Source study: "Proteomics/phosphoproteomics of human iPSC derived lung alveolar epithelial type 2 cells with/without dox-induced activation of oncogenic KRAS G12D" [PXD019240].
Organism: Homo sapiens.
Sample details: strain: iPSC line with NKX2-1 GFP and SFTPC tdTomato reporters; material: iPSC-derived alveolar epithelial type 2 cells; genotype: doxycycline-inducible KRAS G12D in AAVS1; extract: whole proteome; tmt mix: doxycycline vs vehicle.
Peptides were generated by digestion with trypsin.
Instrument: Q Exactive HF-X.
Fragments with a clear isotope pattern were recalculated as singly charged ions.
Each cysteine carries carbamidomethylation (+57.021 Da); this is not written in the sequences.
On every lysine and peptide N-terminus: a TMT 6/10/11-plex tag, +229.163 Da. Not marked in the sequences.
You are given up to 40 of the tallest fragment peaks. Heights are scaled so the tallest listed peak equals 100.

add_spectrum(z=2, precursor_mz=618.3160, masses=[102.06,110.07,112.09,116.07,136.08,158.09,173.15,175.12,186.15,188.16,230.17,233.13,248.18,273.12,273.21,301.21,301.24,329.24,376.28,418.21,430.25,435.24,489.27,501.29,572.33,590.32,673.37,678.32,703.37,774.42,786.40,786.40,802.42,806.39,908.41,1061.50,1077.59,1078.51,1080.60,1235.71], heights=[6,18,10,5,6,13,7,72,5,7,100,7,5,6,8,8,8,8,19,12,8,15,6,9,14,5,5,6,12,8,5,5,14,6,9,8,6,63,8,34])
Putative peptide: AEAAMTAADR [confident, 99%]
Modifications: only the fixed ones
Formula: C47[13C]4H87N14[15N]O18S
Mass error: -0.3 ppm
Explained intensity: 48%
Bonds covered: 6 of 9
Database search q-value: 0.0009
Protein match: Ubiquitin carboxyl-terminal hydrolase 30 (USP30, Q70CQ3)
Residues: 6-15
Organism: Homo sapiens
Neutral mass: 1234.617 Da
Identified fragments: 175.12: y1, 806.39: y8, 301.21: b1, 430.25: b2, 501.29: b3, 572.33: b4, 703.37: b5, 158.09: y1-NH3, 273.12: y2-NH3, 786.40: b6-H2O, 273.21: a1, 102.06: Imm-E, 112.09: Imm-R-NH3, 230.17: tag ion